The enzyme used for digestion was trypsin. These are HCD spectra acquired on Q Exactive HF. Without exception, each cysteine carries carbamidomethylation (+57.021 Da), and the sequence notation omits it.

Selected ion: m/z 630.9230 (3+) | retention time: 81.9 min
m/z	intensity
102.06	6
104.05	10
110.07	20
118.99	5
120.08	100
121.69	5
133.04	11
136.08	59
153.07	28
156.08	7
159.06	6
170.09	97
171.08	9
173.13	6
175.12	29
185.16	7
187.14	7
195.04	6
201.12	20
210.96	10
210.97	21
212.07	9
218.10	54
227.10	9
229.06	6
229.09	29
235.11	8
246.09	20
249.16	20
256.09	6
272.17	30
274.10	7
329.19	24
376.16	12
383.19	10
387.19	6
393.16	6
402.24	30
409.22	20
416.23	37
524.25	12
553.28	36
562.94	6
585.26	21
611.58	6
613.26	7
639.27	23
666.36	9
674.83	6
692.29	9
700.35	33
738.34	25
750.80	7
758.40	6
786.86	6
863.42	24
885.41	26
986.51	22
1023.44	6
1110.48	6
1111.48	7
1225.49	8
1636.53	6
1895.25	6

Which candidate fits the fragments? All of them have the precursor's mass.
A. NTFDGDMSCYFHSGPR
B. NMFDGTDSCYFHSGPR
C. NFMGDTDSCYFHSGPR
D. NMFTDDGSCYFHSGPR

NMFDGTDSCYFHSGPR (B).

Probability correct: 99%
Ion assignments: 120.08 imm F, 136.08 imm Y, 218.10 a2, 416.23 y4, 553.28 y5, 700.35 y6, 272.17 y2, 175.12 y1, 329.19 y3, 863.42 y7, 246.09 b2, 110.07 imm H, 133.04 imm C(cam), 104.05 imm M, 692.29 y12^2, 1225.49 y10, 613.26 y10^2, 1111.48 y9 M+1, 274.10 int. DGT, 256.09 int. DGT-H2O, 1110.48 y9, 393.16 b3, 1023.44 y8, 229.06 b2-NH3